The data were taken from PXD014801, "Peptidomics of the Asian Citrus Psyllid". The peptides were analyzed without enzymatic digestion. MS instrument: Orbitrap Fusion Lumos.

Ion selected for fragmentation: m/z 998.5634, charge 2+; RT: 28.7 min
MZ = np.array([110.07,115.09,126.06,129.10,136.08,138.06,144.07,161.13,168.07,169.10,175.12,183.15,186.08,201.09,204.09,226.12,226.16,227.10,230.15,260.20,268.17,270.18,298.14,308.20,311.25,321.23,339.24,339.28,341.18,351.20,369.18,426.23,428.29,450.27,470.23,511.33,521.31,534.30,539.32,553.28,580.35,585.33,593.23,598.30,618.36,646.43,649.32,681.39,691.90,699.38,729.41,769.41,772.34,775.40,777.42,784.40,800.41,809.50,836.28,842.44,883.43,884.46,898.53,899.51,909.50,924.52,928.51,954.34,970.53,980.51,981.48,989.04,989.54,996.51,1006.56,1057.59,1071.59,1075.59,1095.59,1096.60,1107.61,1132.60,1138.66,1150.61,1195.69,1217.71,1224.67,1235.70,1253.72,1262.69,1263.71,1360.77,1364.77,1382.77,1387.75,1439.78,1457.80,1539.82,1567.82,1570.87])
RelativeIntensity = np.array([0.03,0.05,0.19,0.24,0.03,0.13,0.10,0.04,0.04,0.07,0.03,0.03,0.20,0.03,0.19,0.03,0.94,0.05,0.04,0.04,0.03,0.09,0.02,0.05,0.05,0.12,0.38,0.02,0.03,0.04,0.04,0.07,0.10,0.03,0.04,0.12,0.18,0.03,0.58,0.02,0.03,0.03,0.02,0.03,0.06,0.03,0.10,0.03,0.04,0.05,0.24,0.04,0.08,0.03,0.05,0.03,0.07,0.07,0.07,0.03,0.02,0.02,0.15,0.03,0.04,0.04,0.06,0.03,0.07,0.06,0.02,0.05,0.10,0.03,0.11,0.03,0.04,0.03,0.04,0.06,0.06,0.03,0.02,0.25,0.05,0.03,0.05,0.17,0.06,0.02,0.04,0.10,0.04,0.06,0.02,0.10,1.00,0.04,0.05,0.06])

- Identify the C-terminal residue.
  Glycine [G].

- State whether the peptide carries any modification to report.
  No.

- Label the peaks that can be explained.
    351.20 y3 +KFG
  580.35 y5 +KT
  681.39 y6 +T
  809.50 y7 +K
  924.52 y8 +D
  1150.61 y10 +PE
  1263.71 y11 +I
  1360.77 y12 +P
  1457.80 y13 +P
  729.41 y13++
  1570.87 y14 +L
  898.53 y16++ +PK
  201.09 b2 +AE
  298.14 b3 +P
  426.23 b4 +K
  539.32 b5 +L
  1132.60 y10-H2O
  1439.78 y13-H2O
  777.42 y14-NH3++
  521.31 b5-H2O
  618.36 b6-H2O
  511.33 a5
  989.54 prec-H2O++
  308.20 int LPP
  339.24 int PKL
  534.30 int PPIPE
  646.43 int PKLPPI
  649.32 int PPIPED

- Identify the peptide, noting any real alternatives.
  AEPKLPPIPEDKTKTKFG
Confidence: 0.99

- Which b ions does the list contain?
  b2, b3, b4 and b5.